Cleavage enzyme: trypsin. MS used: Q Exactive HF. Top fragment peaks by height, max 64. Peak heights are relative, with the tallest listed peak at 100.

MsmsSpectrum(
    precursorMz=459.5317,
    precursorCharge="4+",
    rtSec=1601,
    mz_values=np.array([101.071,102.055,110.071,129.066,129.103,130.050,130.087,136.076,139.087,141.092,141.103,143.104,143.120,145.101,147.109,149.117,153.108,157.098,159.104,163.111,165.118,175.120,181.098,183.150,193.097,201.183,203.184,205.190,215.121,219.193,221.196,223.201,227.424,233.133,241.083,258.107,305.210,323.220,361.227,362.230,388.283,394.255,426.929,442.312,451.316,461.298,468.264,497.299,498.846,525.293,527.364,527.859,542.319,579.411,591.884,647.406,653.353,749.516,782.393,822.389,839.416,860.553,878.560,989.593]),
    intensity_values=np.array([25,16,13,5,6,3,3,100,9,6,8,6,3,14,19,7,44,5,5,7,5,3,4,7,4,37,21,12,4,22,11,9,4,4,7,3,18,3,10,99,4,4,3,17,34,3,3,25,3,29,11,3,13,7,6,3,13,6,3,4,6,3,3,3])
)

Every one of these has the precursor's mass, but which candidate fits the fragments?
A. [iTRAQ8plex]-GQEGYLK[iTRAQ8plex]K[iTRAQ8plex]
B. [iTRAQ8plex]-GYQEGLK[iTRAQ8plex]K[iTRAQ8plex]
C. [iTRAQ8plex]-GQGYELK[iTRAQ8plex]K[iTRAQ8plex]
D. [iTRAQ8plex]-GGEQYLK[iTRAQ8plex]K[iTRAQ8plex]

Result: B, [iTRAQ8plex]-GYQEGLK[iTRAQ8plex]K[iTRAQ8plex]. b and y ions with a match: 5 for A, 10 for B, 5 for C and 5 for D.

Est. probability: 99%
Interpreted peaks:
- imm(Q), 101.07
- imm(E), 102.06
- imm(Y), 136.08
- int QE, 258.11
- intact tag, 305.21
- b1+, 362.23
- y2++, 442.31
- y1+, 451.32
- a2+, 497.30
- y3++, 498.85
- b2+, 525.29
- y4++, 527.36
- y5++, 591.88
- y6-NH3++, 647.41
- b3+, 653.35
- b4+, 782.39
- b5-NH3+, 822.39
- b5+, 839.42